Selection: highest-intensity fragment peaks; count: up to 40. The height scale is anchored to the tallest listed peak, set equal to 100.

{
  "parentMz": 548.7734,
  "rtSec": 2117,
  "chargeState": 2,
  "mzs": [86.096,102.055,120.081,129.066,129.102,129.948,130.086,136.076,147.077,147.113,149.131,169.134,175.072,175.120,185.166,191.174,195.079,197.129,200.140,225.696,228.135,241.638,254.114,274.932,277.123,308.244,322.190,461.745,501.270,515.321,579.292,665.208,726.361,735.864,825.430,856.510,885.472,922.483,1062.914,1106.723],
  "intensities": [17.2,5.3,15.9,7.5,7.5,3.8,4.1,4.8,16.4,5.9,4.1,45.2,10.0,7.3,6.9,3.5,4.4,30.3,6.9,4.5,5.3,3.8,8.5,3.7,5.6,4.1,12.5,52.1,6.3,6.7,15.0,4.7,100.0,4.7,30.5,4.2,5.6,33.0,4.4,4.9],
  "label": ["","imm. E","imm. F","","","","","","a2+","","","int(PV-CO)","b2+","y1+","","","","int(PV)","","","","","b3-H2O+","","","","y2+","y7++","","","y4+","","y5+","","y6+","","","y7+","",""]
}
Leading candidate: SSPVFQEFR
Match confidence: high
Modifications: none
Intensity explained: 72%
Cleavages seen: 6 of 8
Order not fixed by the main ion series: Q6-E7

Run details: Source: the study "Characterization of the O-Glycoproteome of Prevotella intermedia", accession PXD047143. The sample derives from Prevotella intermedia ATCC 25611 = DSM 20706. Conditions of this sample: strain: ATCC 25611. Proteins were digested with trypsin. Mass spectrometer used: Orbitrap Fusion Lumos.